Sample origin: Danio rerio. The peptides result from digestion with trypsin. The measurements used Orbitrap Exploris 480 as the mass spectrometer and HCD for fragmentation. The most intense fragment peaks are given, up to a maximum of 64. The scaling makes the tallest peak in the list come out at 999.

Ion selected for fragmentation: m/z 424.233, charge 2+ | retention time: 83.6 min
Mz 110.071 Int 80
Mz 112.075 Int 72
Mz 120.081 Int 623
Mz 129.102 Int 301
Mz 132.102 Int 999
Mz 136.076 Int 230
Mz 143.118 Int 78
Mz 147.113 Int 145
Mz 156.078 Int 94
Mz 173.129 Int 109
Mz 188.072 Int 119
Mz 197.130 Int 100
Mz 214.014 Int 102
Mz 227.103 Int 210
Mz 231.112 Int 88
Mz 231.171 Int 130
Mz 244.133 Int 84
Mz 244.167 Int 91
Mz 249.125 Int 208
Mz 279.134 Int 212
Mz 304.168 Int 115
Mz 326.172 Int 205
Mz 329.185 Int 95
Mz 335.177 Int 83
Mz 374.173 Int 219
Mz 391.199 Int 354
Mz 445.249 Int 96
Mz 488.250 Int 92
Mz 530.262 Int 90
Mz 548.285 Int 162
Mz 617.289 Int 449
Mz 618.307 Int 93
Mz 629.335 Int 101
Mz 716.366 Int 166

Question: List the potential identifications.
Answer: DKFPEVI
Confidence in the match: fairly confident
Other possibilities: none in contention

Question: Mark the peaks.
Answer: 120.081 imm. F, 132.102 y1, 227.103 b2-NH3, 231.171 y2, 244.133 b2, 326.172 PEV internal, 374.173 b3-NH3, 391.199 b3, 488.250 b4, 617.289 b5, 716.366 b6